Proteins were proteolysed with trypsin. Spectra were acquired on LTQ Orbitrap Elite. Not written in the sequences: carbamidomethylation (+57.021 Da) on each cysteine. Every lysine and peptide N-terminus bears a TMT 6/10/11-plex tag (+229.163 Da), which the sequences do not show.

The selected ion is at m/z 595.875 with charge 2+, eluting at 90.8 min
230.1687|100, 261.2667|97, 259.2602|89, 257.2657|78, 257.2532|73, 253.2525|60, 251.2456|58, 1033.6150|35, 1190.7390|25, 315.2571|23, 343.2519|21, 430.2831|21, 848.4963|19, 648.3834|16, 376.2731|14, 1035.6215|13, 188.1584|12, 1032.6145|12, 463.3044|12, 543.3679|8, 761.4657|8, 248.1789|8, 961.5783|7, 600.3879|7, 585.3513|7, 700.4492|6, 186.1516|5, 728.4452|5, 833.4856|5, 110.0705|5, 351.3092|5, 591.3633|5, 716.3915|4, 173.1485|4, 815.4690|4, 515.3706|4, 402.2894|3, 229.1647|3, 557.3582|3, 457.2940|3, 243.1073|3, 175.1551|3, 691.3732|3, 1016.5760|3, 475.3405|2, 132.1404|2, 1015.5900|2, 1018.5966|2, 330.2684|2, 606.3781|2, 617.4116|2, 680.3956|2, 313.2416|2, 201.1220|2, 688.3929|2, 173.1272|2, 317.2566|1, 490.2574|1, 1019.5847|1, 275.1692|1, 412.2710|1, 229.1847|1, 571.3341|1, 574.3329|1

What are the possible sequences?
- LSLGQSK	confident

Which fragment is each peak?
230.1687 whole tag
315.2571 a1+
343.2519 b1+
376.2731 y1+
402.2894 a2+
412.2710 b2-H2O+
430.2831 b2+
463.3044 y2+
515.3706 a3+
543.3679 b3+
574.3329 y3-NH3+
591.3633 y3+
600.3879 b4+
648.3834 y4+
700.4492 a5+
728.4452 b5+
761.4657 y5+
815.4690 b6+
848.4963 y6+
1190.7390 precursor+

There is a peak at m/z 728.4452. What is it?
The ion b5+ accounts for m/z 728.4452: the first 5 residues (LSLGQ), charge 1+.

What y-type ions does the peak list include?
y1, y2, y3, y4, y5 and y6.

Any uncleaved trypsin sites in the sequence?
It has none.

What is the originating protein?
Extended synaptotagmin-2 (MGAL_10B067209, A0A8B6FLN2), residues 368 to 374 (not unique: other genes encoding it, 1).